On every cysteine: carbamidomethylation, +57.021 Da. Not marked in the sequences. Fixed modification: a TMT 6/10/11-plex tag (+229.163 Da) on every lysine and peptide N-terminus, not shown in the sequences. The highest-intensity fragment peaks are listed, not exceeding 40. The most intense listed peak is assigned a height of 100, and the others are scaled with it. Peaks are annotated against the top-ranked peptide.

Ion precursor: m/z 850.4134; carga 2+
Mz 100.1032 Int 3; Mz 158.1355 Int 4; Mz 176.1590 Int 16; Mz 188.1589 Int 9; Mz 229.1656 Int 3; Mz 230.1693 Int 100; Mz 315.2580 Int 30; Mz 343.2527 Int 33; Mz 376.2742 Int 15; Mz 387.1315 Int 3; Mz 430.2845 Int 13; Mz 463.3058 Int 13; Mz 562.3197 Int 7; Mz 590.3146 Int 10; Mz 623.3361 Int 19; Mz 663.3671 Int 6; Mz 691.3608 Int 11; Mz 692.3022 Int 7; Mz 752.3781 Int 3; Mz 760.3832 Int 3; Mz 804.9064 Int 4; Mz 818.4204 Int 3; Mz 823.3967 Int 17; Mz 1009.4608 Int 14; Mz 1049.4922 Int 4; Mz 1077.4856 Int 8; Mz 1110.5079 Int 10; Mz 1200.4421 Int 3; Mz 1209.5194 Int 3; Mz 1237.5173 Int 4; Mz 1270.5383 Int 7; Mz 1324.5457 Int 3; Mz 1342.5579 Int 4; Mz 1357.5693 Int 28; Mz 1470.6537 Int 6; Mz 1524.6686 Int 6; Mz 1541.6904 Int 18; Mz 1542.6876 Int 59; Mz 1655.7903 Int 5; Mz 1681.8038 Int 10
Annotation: 230.17 [tag ion] | 315.26 [a1] | 343.25 [b1] | 376.27 [y1] | 387.13 [int(CPE)] | 430.28 [b2] | 463.31 [y2] | 562.32 [a3] | 590.31 [b3] | 623.34 [y3] | 663.37 [a4] | 691.36 [b4] | 752.38 [y4] | 1009.46 [y6] | 1049.49 [a7] | 1077.49 [b7] | 1110.51 [y7] | 1209.52 [a8] | 1237.52 [b8] | 1270.54 [y8] | 1324.55 [b9] | 1357.57 [y9]
Peptide call: ISCTCPECSK
Estimated confidence: almost certain
Modifications: only the fixed ones | Formula: C63[13C]8H120N16[15N]2O23S3 | Mass error: -1.3 ppm | Cleavages seen: 8 of 9

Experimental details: Species of origin: Nematostella vectensis. The sample: material: decellularized mesoglea (extracellular matrix). Cleaved with trypsin. Instrument of acquisition: Q Exactive.